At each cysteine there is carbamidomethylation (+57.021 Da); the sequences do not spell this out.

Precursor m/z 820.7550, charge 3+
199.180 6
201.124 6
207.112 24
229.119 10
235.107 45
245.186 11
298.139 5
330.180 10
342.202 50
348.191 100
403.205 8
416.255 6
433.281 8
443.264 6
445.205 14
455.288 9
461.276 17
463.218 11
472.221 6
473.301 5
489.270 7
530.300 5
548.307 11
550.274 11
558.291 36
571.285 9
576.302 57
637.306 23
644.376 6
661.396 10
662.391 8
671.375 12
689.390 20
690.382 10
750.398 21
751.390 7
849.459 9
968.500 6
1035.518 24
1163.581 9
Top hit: AVWDVLGNLSEIQGEVLSFGGNR - 90%
Modifications: none | Explained intensity: 15% | Observed mass: 2459.243 Da
Labelled peaks:
| m/z | ion |
|---|---|
| 403.21 | y4 |
| 472.22 | b4 |
| 550.27 | y5 |
| 571.29 | b5 |
| 637.31 | y6 |
| 849.46 | y8 |
| 1035.52 | y10 |
| 1163.58 | y11 |

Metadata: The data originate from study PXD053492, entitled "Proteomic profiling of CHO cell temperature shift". The sample analysed here came from Cricetulus griseus. The sample: strain: CHO-K1 (monoclonal antibody producing); material: cells; medium: SFM-II; treatment: 37 °C (no shift). Enzymatic digestion was performed using trypsin. These are HCD spectra acquired on Orbitrap Eclipse.